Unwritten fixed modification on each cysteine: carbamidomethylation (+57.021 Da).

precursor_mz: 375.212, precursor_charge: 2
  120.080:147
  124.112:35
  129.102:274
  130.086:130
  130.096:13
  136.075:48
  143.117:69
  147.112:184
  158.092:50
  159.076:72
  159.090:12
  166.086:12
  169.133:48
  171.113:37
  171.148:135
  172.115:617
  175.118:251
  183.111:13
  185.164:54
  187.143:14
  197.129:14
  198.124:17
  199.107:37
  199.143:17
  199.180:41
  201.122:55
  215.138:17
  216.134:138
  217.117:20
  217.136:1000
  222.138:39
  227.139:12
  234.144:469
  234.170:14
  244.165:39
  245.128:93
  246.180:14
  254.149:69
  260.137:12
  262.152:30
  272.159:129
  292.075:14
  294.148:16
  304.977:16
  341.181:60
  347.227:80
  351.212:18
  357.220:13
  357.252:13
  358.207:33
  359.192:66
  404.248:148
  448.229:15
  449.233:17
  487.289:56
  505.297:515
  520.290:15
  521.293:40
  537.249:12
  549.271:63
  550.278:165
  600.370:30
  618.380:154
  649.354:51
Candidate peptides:
#1 MITGLSK: firm, 99%
Formula: C32H60N8O10S; Monoisotopic mass: 748.4153 Da; Cleavages seen: 6 of 6; Protein: DNA replication licensing factor MCM2 (Mcm2, P97310); Location: 463-469; Precursor neutral mass: 748.409 Da; Residues whose order the peaks leave open: none
Labelled peaks: 217.136 = a2 | 505.297 = y5 | 234.144 = y2 | 129.102 = y1-H2O | 147.112 = y1 | 618.380 = y6 | 404.248 = y4 | 216.134 = y2-H2O | 130.086 = y1-NH3 | 272.159 = int. ITG | 245.128 = b2 | 347.227 = y3 | 159.076 = int. TG | 143.117 = int. GL-CO | 254.149 = int. ITG-H2O | 359.192 = int. TGLS | 487.289 = y5-H2O | 201.122 = int. LS | 171.113 = int. GL | 600.370 = y6-H2O | 217.117 = y2-NH3 | 215.138 = int. IT | 187.143 = int. IT-CO | 197.129 = int. IT-H2O | 183.111 = int. LS-H2O

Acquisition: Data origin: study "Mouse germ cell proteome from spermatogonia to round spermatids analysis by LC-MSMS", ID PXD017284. Origin (species): Mus musculus. The proteins underwent trypsin digestion. Spectra were acquired by HCD fragmentation; the instrument was Q Exactive HF.